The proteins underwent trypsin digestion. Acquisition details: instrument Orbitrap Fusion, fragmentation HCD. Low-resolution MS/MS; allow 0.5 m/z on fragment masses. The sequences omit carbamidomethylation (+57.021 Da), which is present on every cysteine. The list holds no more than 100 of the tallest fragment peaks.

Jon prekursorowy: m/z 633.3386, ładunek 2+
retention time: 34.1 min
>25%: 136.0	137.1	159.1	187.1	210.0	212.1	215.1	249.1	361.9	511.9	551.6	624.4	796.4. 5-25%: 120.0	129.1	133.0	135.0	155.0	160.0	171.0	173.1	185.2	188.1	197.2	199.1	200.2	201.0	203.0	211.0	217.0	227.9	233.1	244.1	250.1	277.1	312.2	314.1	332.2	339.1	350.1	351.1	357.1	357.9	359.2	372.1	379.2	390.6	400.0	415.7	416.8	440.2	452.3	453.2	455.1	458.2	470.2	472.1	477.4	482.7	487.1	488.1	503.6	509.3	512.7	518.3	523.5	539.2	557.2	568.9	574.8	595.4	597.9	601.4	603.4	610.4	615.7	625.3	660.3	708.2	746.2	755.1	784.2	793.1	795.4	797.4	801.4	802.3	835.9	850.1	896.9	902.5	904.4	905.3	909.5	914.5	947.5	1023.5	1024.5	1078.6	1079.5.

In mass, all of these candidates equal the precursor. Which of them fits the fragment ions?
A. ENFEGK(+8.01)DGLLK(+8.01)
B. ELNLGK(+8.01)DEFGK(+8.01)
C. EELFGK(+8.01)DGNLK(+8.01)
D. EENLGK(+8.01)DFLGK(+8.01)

It's B: ELNLGK(+8.01)DEFGK(+8.01). Matched b and y ions by option: 7 for A, 14 for B, 4 for C and 6 for D.

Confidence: secure
Assignments: F immonium (120.0); y1+ (155.0); y2+ (212.1); a2+ (215.1); b3-H2O+ (339.1); b3+ (357.1); y3+ (359.2); b4-H2O+ (452.3); b4+ (470.2); y4+ (488.1); b5-H2O+ (509.3); y10++ (568.9); y5+ (603.4); parent-H2O++ (624.4); y7+ (796.4); y7+ iso1 (797.4); y8+ (909.5); y9+ (1023.5); y9+ iso1 (1024.5)